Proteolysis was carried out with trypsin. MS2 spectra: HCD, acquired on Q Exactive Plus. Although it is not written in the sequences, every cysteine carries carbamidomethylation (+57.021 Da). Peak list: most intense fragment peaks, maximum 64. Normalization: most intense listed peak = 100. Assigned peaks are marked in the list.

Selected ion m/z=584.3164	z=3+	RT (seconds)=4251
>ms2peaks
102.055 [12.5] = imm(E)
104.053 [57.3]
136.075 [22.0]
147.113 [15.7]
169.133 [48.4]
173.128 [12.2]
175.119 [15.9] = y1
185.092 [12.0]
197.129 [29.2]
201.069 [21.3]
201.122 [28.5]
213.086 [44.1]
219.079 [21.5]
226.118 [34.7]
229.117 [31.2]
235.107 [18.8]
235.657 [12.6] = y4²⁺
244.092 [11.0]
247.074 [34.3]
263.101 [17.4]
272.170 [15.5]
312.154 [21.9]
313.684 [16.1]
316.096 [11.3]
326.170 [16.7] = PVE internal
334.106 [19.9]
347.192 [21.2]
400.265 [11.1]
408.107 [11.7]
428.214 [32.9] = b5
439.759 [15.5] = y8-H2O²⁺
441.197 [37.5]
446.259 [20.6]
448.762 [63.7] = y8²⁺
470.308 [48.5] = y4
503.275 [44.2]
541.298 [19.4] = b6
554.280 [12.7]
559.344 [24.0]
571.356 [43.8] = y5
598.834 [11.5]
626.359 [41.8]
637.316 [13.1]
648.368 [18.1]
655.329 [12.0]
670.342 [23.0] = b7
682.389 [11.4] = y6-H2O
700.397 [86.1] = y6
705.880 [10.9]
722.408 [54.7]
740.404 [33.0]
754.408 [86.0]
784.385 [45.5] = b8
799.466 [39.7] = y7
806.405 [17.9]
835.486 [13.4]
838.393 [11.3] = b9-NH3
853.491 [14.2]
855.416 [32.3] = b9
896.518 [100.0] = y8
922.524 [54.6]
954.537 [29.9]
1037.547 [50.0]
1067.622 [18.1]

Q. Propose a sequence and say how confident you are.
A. TPSAALENAPVETPVVR (99%)
Probably co-isolated: MDSLYLVAEK/2 at m/z 584.80, with y1 147.113, b2 247.074, b3 334.106, y3 347.192, y4 446.259, y5 559.344, y6 722.408, y7 835.486, y8 922.524, y9 1037.547